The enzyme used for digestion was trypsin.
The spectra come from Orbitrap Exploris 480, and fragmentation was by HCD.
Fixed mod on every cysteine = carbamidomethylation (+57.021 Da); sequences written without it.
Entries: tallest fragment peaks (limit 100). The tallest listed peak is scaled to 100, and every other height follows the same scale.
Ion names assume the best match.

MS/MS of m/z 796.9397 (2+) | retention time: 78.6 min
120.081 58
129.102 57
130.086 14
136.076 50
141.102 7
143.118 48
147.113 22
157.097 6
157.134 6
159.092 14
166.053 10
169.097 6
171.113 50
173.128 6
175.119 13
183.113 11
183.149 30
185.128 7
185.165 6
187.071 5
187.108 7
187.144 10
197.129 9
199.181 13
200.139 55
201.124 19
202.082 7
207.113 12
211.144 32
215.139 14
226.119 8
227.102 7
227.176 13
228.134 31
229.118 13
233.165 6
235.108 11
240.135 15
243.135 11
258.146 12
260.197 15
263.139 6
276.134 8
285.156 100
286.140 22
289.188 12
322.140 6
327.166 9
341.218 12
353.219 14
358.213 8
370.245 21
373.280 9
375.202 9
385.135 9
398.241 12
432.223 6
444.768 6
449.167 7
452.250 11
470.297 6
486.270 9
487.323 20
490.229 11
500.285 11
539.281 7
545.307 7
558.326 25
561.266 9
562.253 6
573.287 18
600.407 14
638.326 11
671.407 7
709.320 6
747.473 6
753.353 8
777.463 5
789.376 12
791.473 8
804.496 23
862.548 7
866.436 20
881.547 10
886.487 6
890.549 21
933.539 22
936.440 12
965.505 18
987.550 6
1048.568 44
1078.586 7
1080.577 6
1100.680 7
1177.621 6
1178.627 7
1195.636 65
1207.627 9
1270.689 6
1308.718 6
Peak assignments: F immonium 120.081, y1-H2O 129.102, y1-NH3 130.086, a2 143.118, y1 147.113, b2 171.113, y2 260.197, b3 285.156, internal LNI 341.218, a4 370.245, y3 373.280, internal NIF 375.202, b4 398.241, internal GFLN 432.223, internal FDEG 449.167, y4-NH3 470.297, y4 487.323, internal NIFD 490.229, b5 545.307, y5 600.407, y6 747.473, b7 789.376, y7 804.496, y8 933.539, y9 1048.568, y10-H2O 1177.621, y10-H2O M+1 1178.627, y10 1195.636, y11 1308.718
Ranking:
  GLNIFDEGFLNLLK (99%)
Mods: none
Molecular formula: C75H117N17O21
Calculated mass: 1591.8610 Da
Mass error: +2.4 ppm
Explained intensity: 45%
Precursor neutral mass: 1591.865 Da